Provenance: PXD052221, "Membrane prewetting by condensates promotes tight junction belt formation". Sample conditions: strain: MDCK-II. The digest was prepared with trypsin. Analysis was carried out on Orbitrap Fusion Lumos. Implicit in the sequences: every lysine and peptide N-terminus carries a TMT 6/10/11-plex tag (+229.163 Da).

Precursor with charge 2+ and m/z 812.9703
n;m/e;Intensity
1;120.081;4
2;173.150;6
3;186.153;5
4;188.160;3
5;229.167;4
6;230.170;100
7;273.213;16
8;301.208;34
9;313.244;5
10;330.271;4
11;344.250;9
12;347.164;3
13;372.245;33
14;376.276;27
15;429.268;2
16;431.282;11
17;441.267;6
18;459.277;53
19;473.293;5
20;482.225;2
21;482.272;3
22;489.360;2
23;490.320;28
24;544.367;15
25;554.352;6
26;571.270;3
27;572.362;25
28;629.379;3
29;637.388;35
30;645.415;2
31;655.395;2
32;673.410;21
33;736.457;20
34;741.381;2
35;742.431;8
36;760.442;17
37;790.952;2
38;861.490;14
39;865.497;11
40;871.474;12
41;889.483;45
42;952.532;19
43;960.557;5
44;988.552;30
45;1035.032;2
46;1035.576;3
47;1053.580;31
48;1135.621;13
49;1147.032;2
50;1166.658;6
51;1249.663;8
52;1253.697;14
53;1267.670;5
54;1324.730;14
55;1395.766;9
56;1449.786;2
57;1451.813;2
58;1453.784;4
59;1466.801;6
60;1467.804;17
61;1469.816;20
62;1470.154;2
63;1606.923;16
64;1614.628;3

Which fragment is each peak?
376.276 y1 +K, 490.320 y2 +N, 637.388 y3 +F, 736.457 y4 +V, 865.497 y5 +E, 952.532 y6 +S, 1053.580 y7 +T, 1166.658 y8 +I, 1253.697 y9 +S, 1324.730 y10 +A, 301.208 b1 +A, 372.245 b2 +A, 459.277 b3 +S, 572.362 b4 +I, 673.410 b5 +T, 760.442 b6 +S, 889.483 b7 +E, 988.552 b8 +V, 1135.621 b9 +F, 1249.663 b10 +N, 473.293 y2-NH3, 1035.576 y7-H2O, 441.267 b3-H2O, 554.352 b4-H2O, 655.395 b5-H2O, 742.431 b6-H2O, 871.474 b7-H2O, 273.213 a1, 344.250 a2, 431.282 a3, 544.367 a4, 645.415 a5, 861.490 a7, 960.557 a8, 120.081 imm. F, 230.170 tag ion

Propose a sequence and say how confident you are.
1) AASITSEVFNK, probability 0.99

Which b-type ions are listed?
b1, b2, b3, b4, b5, b6, b7, b8, b9 and b10.